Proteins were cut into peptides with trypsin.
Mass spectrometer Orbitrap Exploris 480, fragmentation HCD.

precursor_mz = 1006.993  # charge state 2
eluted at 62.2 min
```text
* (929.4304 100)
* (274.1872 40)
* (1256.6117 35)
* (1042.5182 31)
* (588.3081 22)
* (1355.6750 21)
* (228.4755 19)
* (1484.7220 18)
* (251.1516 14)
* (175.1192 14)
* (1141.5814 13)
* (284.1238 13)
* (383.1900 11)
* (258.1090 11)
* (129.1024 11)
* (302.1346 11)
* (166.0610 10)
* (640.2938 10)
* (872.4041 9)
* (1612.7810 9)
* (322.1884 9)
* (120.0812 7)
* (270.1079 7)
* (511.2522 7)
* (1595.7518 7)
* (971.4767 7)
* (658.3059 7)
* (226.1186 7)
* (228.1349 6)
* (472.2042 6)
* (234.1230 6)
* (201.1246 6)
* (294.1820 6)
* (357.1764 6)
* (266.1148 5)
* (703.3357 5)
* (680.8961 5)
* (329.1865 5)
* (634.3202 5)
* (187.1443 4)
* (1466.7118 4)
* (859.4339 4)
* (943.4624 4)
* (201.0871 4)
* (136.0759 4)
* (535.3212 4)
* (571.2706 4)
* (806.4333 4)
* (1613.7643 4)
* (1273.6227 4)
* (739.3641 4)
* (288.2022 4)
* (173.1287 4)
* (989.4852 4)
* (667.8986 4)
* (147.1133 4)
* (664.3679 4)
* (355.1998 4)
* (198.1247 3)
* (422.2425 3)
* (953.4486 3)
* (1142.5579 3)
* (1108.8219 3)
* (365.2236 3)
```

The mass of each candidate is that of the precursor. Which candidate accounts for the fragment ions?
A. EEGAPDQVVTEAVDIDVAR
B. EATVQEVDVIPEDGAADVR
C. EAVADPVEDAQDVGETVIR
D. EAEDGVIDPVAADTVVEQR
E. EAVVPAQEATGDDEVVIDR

Answer: B (EATVQEVDVIPEDGAADVR).

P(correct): 0.99
Peak identities: 929.43: y9 | 274.19: y2 | 1256.61: y12 | 1042.52: y10 | 588.31: y6 | 1355.68: y13 | 1484.72: y14 | 175.12: y1 | 1141.58: y11 | 284.12: b3-H2O | 383.19: b4-H2O | 258.11: int. QE | 302.13: b3 | 640.29: b6-H2O | 872.40: b8 | 1612.78: y15 | 511.25: b5-H2O | 1595.75: y15-NH3 | 971.48: b9 | 658.31: b6 | 228.13: int. VQ | 472.20: int. QEVD | 201.12: int. TV | 357.18: int. VQE | 703.34: y7 | 1466.71: y14-H2O | 201.09: b2 | 739.36: b7-H2O | 173.13: int. TV-CO | 953.45: b9-H2O